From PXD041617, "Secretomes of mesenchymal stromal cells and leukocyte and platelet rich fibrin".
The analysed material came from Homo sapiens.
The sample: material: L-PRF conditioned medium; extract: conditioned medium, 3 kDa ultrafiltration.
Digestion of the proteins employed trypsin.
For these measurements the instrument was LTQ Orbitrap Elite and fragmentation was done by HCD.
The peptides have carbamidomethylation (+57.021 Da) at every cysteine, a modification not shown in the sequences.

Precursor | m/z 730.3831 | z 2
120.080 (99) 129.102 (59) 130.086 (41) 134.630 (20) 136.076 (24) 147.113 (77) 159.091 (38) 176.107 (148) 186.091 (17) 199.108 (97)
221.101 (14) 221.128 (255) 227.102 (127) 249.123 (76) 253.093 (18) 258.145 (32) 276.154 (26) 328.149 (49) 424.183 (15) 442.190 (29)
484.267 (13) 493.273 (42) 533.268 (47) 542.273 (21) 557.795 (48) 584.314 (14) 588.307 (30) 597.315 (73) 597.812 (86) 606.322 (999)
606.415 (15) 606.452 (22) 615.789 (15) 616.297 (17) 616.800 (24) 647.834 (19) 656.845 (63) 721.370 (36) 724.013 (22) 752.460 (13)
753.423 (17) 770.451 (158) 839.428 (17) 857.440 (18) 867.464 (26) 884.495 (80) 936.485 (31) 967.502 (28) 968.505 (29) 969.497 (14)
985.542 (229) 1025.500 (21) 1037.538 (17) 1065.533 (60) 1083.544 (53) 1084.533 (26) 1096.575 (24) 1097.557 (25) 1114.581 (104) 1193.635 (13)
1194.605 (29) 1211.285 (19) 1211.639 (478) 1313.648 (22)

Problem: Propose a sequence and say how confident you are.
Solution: FTPETNPRAGLEK [0.99]

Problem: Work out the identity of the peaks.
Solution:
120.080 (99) [F immonium] 129.102 (59) [y1-H2O] 130.086 (41) [y1-NH3] 134.630 (20) [unassigned] 136.076 (24) [unassigned] 147.113 (77) [y1] 159.091 (38) [unassigned] 176.107 (148) [unassigned] 186.091 (17) [unassigned] 199.108 (97) [int TP]
221.101 (14) [unassigned] 221.128 (255) [a2] 227.102 (127) [int PE] 249.123 (76) [b2] 253.093 (18) [unassigned] 258.145 (32) [y2-H2O] 276.154 (26) [y2] 328.149 (49) [int TPE] 424.183 (15) [unassigned] 442.190 (29) [int PETN]
484.267 (13) [y9-H2O(2+)] 493.273 (42) [y9(2+)] 533.268 (47) [unassigned] 542.273 (21) [unassigned] 557.795 (48) [y10(2+)] 584.314 (14) [unassigned] 588.307 (30) [unassigned] 597.315 (73) [y11-H2O(2+)] 597.812 (86) [y11-NH3(2+)] 606.322 (999) [y11(2+)]
606.415 (15) [unassigned] 606.452 (22) [unassigned] 615.789 (15) [unassigned] 616.297 (17) [unassigned] 616.800 (24) [unassigned] 647.834 (19) [y12-H2O(2+)] 656.845 (63) [y12(2+)] 721.370 (36) [p-H2O(2+)] 724.013 (22) [unassigned] 752.460 (13) [unassigned]
753.423 (17) [y7-NH3] 770.451 (158) [y7] 839.428 (17) [unassigned] 857.440 (18) [unassigned] 867.464 (26) [y8-NH3] 884.495 (80) [y8] 936.485 (31) [unassigned] 967.502 (28) [unassigned] 968.505 (29) [y9-NH3] 969.497 (14) [unassigned]
985.542 (229) [y9] 1025.500 (21) [unassigned] 1037.538 (17) [unassigned] 1065.533 (60) [unassigned] 1083.544 (53) [unassigned] 1084.533 (26) [unassigned] 1096.575 (24) [y10-H2O] 1097.557 (25) [y10-NH3] 1114.581 (104) [y10] 1193.635 (13) [y11-H2O]
1194.605 (29) [y11-NH3] 1211.285 (19) [unassigned] 1211.639 (478) [y11] 1313.648 (22) [b12]

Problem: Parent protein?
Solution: Plasminogen (PLG, P00747), residues 516 to 528.